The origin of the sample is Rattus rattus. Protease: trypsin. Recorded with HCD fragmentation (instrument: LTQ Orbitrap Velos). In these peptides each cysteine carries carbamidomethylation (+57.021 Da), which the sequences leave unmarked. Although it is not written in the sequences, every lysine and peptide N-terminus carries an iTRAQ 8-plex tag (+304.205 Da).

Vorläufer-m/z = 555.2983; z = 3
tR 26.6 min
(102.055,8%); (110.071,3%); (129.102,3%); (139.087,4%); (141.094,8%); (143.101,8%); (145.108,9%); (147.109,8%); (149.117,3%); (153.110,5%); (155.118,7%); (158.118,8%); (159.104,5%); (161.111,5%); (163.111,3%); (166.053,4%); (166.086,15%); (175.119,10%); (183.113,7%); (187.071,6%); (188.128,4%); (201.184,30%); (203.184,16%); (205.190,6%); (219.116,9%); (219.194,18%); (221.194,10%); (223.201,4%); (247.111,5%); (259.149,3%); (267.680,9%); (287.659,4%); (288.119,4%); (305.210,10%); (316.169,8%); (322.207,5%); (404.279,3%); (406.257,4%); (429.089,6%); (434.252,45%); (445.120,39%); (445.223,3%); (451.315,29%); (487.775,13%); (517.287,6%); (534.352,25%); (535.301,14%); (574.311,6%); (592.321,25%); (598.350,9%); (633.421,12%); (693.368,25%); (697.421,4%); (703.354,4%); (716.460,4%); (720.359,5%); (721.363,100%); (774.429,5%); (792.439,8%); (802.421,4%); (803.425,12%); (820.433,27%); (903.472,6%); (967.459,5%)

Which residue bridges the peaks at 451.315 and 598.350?
The step is 147.035; methionine (M) with oxidation has residue mass 147.035 and matches it.

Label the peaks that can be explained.
- y1, 451.315
- y2, 598.350
- y3, 697.421
- b1, 434.252
- b2, 535.301
- b3, 592.321
- b4, 721.363
- b5, 820.433
- b6, 967.459
- y2-CH4SO, 534.352
- y3-CH4SO, 633.421
- b2-H2O, 517.287
- b3-H2O, 574.311
- b4-H2O, 703.354
- b5-H2O, 802.421
- b6-CH4SO, 903.472
- a1, 406.257
- a4, 693.368
- a5, 792.439
- int. TGE, 288.119
- Imm-E, 102.055
- tag ion, 305.210

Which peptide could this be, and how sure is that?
{"ETGEVM(ox)VM(ox)K": 0.99}

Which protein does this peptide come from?
LIM domain kinase 1 (Limk1, P53669, Rattus norvegicus), residues 360 to 368.